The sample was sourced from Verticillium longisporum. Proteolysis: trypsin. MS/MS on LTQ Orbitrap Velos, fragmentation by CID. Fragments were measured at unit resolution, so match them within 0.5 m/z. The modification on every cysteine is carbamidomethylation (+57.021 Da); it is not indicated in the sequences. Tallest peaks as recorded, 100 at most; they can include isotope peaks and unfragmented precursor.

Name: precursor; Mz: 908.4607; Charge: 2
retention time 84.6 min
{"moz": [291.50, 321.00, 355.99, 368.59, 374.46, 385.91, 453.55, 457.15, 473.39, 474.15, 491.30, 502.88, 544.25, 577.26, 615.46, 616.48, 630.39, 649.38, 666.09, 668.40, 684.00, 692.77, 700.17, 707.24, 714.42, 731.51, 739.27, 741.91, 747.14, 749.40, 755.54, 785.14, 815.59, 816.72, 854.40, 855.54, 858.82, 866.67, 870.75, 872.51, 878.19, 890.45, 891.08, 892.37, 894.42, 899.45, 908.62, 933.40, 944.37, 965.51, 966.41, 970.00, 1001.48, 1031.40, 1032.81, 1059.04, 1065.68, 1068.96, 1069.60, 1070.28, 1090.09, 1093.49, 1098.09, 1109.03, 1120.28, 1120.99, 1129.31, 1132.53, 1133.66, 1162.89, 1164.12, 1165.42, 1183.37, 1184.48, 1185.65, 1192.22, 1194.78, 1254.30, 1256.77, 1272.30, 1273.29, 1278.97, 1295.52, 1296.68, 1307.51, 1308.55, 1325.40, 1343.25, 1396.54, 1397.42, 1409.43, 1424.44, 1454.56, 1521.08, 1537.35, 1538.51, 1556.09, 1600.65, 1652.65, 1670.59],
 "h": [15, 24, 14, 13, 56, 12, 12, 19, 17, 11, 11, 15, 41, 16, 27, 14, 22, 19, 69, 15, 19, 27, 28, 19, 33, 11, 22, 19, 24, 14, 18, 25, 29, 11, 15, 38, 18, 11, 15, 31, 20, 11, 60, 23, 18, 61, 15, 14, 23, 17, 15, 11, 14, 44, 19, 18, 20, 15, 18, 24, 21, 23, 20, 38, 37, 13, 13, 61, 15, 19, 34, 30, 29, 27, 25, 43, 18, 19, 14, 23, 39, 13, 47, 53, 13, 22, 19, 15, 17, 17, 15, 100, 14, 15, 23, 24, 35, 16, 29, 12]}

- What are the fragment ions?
  y3 374.46
y4 473.39
y5 544.25
y6 615.46
y6+i 616.48
y7 714.42
b8 785.14
y8 815.59
y8+i 816.72
b9-H2O 854.40
b9 872.51
parent-H2O^2 899.45
y9 944.37
b10 1001.48
y10 1031.40
y11 1132.53
y11+i 1133.66
y12 1295.52
y13 1396.54
y13+i 1397.42

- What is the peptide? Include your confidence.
  FGTGGTYTSETVAAVINK [0.99]

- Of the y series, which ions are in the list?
  y3, y4, y5, y6, y7, y8, y9, y10, y11, y12 and y13.

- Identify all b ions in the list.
  b8, b9 and b10.

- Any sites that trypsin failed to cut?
  Missed sites: 0.

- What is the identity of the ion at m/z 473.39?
  That peak, m/z 473.39, is y4: the last 4 residues (VINK), charge 1+.